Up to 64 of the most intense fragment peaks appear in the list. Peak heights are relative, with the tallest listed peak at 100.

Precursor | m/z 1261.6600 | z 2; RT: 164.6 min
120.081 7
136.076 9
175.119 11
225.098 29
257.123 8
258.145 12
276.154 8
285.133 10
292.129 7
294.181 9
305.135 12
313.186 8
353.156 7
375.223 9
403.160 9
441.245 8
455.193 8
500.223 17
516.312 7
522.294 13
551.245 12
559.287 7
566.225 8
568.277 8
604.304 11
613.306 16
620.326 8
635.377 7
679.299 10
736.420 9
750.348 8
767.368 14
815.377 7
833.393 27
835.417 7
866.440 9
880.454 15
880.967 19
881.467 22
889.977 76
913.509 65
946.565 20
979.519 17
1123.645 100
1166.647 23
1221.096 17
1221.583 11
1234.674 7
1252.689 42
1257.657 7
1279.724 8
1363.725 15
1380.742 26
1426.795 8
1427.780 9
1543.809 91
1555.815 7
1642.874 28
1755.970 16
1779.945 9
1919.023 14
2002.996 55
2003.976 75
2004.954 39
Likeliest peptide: LAQQYYLVYQEPIPTAQLVQ[Deamidated]R
Confidence: very likely
Mods: deamidation on Q20
Molecular formula: C117H180N28O34
Source protein: Proteasome subunit alpha type-2 (PSMA2, P25787)
Residues: 93-113
Taxon: Homo sapiens
Precursor neutral mass: 2521.305 Da
Matched peaks:
136.08 → imm(Y)
175.12 → y(1)
257.12 → internal-QQ
292.13 → internal-QY
313.19 → b(3)
441.25 → b(4)
455.19 → internal-QYY
516.31 → y(4)
568.28 → internal-QYYL
604.30 → b(5)
750.35 → b(6)-NH3
767.37 → b(6)
880.45 → b(7)
913.51 → y(8)
979.52 → b(8)
1123.65 → y(10)
1234.67 → y(11)-H2O
1252.69 → y(11)
1363.73 → y(12)-NH3
1380.74 → y(12)
1543.81 → y(13)
1642.87 → y(14)
1755.97 → y(15)
1919.02 → y(16)

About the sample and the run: Source organism: Homo sapiens. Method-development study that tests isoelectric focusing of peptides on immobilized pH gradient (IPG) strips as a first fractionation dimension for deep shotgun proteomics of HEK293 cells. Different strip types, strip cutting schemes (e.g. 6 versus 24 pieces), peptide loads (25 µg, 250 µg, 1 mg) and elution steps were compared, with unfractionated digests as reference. Experimental condition: run type: fraction series; strain: HEK293; material: cells; dose: 250 µg peptide; fraction: 05. Digestion protease: trypsin. Fragmented by HCD.